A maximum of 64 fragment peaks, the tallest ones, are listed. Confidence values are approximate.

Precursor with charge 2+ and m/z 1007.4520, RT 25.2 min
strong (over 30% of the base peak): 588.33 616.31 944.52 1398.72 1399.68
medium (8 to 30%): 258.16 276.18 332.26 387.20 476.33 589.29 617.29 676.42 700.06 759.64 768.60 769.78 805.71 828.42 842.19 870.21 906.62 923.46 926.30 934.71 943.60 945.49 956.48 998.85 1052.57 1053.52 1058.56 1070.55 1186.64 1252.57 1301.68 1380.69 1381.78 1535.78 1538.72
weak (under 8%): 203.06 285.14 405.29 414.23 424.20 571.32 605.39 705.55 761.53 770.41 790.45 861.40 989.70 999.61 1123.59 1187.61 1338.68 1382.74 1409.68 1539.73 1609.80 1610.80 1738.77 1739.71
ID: AMEFHPDKNPGNAEAEEK
How sure: 0.99
Elemental formula: C85H128N24O31S
Precursor mass error: -0.2 ppm
Bonds covered: 15 of 17
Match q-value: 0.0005
Observed mass: 2012.889 Da
Residues whose order the peaks leave open: A1-M2, P10-G11
Peaks accounted for:
276.18 y(2)
405.29 y(3)
476.33 y(4)
605.39 y(5)
676.42 y(6)
790.45 y(7)
944.52 y(9)
1058.56 y(10)
1186.64 y(11)
1301.68 y(12)
1398.72 y(13)
700.06 y(13)++
1535.78 y(14)
768.60 y(14)++
842.19 y(15)++
906.62 y(16)++
203.06 b(2)
332.26 b(3)
616.31 b(5)
828.42 b(7)
956.48 b(8)
1070.55 b(9)
1338.68 b(12)
1409.68 b(13)
705.55 b(13)++
1538.72 b(14)
1609.80 b(15)
805.71 b(15)++
1738.77 b(16)
870.21 b(16)++
934.71 b(17)++
258.16 y(2)-H2O
387.20 y(3)-H2O
1380.69 y(13)-H2O
759.64 y(14)-H2O++
1052.57 b(9)-H2O
588.33 a(5) or y(5)-NH3
1381.78 y(13)-NH3 or a(13)
998.85 p-H2O++
617.29 b(5) 13C
945.49 y(9) 13C
1187.61 y(11) 13C
1399.68 y(13) 13C
1539.73 b(14) 13C
1610.80 b(15) 13C
1739.71 b(16) 13C

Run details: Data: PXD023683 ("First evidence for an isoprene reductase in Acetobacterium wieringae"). The sample: organism: enrichment culture (Acetobacterium wieringae and Comamonas sp.); material: cells; medium: H2/bicarbonate minimal medium; treatment: isoprene; time: 10 days. The proteins were cleaved with trypsin. Data were collected with HCD fragmentation on Orbitrap Fusion Lumos. MS2 resolution: low (0.5 m/z tolerance).